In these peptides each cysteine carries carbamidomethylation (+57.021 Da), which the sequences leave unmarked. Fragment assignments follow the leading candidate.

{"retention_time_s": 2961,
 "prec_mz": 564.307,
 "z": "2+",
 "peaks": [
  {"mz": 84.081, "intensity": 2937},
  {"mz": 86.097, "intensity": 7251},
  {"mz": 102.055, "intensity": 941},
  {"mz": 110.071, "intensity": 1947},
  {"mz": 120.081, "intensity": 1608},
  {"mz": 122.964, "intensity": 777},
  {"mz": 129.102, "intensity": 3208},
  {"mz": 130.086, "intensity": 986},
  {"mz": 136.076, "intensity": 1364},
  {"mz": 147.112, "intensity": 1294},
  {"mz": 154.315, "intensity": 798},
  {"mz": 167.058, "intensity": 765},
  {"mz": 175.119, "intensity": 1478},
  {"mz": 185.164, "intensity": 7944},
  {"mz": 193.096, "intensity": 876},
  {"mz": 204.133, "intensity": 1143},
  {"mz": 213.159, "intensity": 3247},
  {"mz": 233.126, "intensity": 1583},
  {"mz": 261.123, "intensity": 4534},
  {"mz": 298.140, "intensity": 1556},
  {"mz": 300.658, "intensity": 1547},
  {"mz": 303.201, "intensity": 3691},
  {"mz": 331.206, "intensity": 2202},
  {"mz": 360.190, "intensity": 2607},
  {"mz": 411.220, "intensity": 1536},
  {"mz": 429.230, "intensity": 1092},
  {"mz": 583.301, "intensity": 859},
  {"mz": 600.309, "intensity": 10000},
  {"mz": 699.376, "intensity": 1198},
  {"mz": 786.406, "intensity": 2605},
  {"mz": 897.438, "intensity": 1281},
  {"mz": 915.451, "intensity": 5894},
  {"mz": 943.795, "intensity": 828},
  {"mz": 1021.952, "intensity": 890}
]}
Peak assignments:
- y1 +R, 175.119
- y3 +GV, 331.206
- y6 +PGD, 600.309
- y6++, 300.658
- y7 +V, 699.376
- y8 +S, 786.406
- y9 +E, 915.451
- b2 +IV, 213.159
- b4 +ES, 429.230
- y9-H2O, 897.438
- b4-H2O, 411.220
- a2, 185.164
- immonium L/I, 86.097
- immonium E, 102.055
Peptide call: IVESVPGDGVR (high, 99%)
Modified residues: none
Chemical formula: C48H82N14O17
Backbone bonds with an ion: 6 of 10
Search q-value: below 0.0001
Source protein: YycO (BATR1942_18205, A0ABM5M314)
Precursor neutral mass: 1126.599 Da

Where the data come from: The biological source of the sample is Bacillus atrophaeus ATCC 9372. Conditions of this sample: strain: ATCC 9372; material: spores; extract: SDS-PAGE single band, trypsin digest. Proteins were subjected to digestion with trypsin. Measurements were performed with Q Exactive HF as the instrument.